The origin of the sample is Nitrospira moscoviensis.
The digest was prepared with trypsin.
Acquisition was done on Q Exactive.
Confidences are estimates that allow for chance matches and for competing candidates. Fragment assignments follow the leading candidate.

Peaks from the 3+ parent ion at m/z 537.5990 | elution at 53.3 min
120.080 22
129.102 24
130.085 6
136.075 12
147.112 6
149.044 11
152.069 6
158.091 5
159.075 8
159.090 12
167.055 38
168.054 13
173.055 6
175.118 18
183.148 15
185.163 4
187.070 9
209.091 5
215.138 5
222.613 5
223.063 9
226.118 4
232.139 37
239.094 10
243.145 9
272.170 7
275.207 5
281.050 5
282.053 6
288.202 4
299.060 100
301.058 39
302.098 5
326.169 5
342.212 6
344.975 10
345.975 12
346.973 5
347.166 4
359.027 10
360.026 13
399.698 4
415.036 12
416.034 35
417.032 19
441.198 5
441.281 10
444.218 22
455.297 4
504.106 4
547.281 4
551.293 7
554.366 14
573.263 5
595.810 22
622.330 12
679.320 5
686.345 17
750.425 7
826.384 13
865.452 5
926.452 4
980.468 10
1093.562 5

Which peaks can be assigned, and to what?
y1 175.118, y2 232.139, y3 347.166, y4 444.218, y4^2 222.613, y5 573.263, y6 686.345, b2 187.070, b6 679.320, b7 826.384, y1-NH3 158.091, a2 159.075, immonium F 120.080

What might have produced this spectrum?
DALQHNFVLEPDGR (confidence 0.99)